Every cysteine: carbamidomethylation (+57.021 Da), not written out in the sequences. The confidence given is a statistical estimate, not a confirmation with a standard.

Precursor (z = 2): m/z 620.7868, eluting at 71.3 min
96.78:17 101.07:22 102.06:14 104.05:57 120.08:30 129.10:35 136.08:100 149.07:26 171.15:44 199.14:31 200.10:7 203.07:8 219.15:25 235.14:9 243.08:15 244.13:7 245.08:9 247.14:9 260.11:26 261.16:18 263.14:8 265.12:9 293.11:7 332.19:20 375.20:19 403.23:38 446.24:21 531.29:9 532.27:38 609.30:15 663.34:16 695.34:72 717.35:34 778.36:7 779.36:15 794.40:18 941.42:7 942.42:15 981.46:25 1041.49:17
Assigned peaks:
m/z 101.07: imm(Q)
m/z 104.05: imm(M)
m/z 129.10: y1-H2O
m/z 136.08: imm(Y)
m/z 243.08: b2-NH3
m/z 260.11: b2
m/z 717.35: y6
m/z 981.46: y8
Call: MQYTPDTAWK
Conf.: 0.60
Also possible: other [0.40]
Likely co-fragmented peptide: FVQAYQSDEVYEAANK/3 at m/z 621.29, with b2 247.14, y2 261.16, y3 332.19, b3 375.20, y4 403.23, b4 446.24, y5 532.27, b5 609.30, y6 695.34, y7 794.40

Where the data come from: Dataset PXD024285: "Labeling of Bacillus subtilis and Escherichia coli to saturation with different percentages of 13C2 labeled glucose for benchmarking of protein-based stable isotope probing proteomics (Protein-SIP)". Species in the dataset: Escherichia coli and Bacillus subtilis subsp. subtilis 6051-HGW. Sample conditions: strain: K12; material: cells; medium: M9 minimal medium with glucose; treatment: glucose-2-13C labeling; dose: 0% 13C2 glucose (natural abundance). Protease used: trypsin. The fragmentation method was HCD, and the measurements were made on Q Exactive Plus.